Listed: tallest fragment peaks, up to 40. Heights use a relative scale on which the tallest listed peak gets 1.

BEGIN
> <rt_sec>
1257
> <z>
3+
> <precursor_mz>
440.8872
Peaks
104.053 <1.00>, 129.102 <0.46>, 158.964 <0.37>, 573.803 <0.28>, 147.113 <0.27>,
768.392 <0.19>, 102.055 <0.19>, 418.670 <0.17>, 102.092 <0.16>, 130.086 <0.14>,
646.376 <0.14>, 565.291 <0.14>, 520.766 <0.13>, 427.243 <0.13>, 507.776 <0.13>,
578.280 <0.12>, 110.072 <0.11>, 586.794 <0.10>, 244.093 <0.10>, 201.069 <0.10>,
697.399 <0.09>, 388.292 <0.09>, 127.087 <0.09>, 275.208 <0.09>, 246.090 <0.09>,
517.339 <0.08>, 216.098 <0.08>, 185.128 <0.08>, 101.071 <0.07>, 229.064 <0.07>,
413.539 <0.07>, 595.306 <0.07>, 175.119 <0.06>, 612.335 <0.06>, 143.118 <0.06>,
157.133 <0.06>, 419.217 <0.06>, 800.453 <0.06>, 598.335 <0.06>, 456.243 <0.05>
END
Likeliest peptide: MNEEK[Carbamyl]EELKK
Probability: 0.85
Calculated monoisotopic mass: 1319.6391 Da
Error: +0.5 ppm
Intensity explained: 49%
Backbone bonds with an ion: 7 of 9
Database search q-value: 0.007
Protein's organism: Homo sapiens
Stretches of unproven order: E3-K5
Fragment assignments:
ion	m/z
y1	147.113
y2	275.208
y3	388.292
y4	517.339
y5	646.376
y9++	595.306
b2	246.090
y1-H2O	129.102
y1-NH3	130.086
y6-NH3	800.453
y9-NH3++	586.794
b2-NH3	229.064
imm E	102.055
imm M	104.053

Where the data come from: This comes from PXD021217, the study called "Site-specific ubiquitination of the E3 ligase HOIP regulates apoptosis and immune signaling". Sample: Homo sapiens. Recorded for this sample: strain: HEK293T; material: cells; extract: GST-linear TUBE pulldown, in-gel tryptic digest. Digestion was done with trypsin. Spectra were acquired by HCD fragmentation; the instrument was Q Exactive.